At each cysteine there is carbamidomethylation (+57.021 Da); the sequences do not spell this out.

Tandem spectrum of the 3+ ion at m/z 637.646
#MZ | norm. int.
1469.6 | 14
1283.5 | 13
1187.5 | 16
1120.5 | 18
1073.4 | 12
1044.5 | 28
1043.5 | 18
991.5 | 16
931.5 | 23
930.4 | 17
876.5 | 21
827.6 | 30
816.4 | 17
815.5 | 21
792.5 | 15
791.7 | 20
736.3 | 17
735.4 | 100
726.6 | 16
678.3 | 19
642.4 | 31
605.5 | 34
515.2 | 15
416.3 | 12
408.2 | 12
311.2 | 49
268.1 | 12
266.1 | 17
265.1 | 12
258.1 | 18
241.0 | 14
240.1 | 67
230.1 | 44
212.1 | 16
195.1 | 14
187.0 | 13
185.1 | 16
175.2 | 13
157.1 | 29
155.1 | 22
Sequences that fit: no reliable match
Measured neutral mass: 1909.916 Da

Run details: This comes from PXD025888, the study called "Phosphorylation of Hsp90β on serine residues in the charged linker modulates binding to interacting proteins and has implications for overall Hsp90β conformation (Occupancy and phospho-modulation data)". Sample: Homo sapiens. The data come from Orbitrap Fusion. Fragments were measured at unit resolution, so match them within 0.5 m/z.